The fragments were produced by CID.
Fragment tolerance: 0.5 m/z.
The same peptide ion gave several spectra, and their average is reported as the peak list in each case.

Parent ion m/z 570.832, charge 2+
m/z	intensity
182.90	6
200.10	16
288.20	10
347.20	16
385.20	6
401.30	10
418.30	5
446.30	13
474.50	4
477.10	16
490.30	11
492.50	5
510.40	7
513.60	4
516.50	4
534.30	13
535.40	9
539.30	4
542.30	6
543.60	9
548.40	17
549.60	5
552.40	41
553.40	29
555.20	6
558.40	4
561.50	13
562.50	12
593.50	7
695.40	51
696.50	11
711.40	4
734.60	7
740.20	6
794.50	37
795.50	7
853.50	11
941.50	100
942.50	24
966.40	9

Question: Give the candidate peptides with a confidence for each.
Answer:
1) AQFVFFLLR	99%

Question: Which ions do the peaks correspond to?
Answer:
ion	m/z
b2	200.10
y2	288.20
b3	347.20
y3	401.30
a4	418.30
b4	446.30
y4	548.40
y4 M+1	549.60
b5	593.50
y5	695.40
y5 M+1	696.50
y6	794.50
y6 M+1	795.50
b7	853.50
y7	941.50
y7 M+1	942.50

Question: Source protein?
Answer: Phosphatidylglycerol phospholipase C (SPAC4D7.02c, O14169), residues 299 to 307.

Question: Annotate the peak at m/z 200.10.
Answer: m/z 200.10 is assigned as b2, that is, the first 2 residues (AQ), charge 1+.

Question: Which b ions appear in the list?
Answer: b2, b3, b4, b5 and b7.

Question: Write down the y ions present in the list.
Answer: y2, y3, y4, y5, y6 and y7.